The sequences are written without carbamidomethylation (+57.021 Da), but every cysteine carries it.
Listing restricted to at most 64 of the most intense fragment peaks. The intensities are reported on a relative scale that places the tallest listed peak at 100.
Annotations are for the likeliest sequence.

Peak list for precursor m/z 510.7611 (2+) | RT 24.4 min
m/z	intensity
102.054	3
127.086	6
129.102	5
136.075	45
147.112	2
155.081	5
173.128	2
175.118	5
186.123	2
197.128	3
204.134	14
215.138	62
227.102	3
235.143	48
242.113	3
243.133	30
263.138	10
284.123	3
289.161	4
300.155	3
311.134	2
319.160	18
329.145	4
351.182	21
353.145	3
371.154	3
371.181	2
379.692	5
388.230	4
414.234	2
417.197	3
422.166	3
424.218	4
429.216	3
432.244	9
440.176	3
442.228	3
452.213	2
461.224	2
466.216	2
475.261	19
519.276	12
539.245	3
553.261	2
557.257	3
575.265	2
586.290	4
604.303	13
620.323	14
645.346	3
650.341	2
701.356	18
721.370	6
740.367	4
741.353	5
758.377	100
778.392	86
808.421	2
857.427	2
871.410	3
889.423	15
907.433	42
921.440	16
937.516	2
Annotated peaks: 147.11: y1 | 204.13: y2 | 319.16: y3 | 432.24: y4 | 519.28: y5 | 620.32: y6 | 721.37: y7 | 778.39: y8 | 907.43: y9 | 243.13: b2 | 300.16: b3 | 129.10: y1-H2O | 186.12: y2-H2O | 414.23: y4-H2O | 889.42: y9-H2O | 215.14: a2 | 417.20: int(TSLD) | 102.05: immonium E
Hits: {"IEGTTSLDGK": 0.99}
Molecular formula: C42H73N11O18
Calculated mass: 1019.5135 Da
Error: -5.7 ppm
Share of listed intensity explained: 45%
Bonds covered: 9 of 9
Protein: AsmA family protein (Fjoh_1548, A5FJN3)
Residues: 863-872
Species: Flavobacterium johnsoniae
Precursor neutral mass: 1019.508 Da
Order not shown by the fragments: none

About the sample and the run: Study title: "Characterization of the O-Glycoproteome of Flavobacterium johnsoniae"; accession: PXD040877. The sample comes from Flavobacterium johnsoniae UW101. Conditions of this sample: strain: UW101; extract: SDS-PAGE gel bands, trypsin digest. Proteins were proteolysed with trypsin. These spectra were measured on Orbitrap Fusion Lumos.